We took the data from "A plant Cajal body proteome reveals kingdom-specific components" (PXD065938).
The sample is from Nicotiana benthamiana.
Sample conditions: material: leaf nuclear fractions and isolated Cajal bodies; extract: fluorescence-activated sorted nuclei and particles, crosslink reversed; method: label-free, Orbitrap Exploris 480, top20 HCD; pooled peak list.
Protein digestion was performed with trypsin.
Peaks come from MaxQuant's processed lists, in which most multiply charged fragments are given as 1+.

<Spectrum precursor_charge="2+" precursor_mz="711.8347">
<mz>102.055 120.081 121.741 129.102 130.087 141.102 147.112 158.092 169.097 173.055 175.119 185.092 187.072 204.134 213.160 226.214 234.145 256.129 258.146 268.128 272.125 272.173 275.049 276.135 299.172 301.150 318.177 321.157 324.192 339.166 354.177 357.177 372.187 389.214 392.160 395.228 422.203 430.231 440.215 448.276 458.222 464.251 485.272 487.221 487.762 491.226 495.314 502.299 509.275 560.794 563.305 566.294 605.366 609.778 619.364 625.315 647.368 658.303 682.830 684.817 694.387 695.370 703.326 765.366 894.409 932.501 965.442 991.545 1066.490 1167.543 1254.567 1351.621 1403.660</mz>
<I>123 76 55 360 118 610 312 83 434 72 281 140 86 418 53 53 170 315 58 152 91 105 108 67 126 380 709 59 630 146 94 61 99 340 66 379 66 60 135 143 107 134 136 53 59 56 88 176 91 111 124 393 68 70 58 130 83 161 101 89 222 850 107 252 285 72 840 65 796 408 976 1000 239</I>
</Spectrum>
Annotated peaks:
imm(E)	102.055
y1-H2O	129.102
y1-NH3	130.087
a2	141.102
y1	147.112
b2	169.097
int(PS)	185.092
y2	234.145
b3	256.129
b4-H2O	339.166
b4	357.177
a5	430.231
b5-H2O	440.215
y4	448.276
b5	458.222
y5	563.305
b7	658.303
prec-NH3++	703.326
y7	765.366
y8	894.409
y9	965.442
y10	1066.490
y11	1167.543
y12	1254.567
y13	1351.621
Likeliest peptide: APSTTAESDDLTSK, very high
Modifications: none | Calculated monoisotopic mass: 1421.6522 Da | Error: +1.9 ppm | Share of listed intensity explained: 50%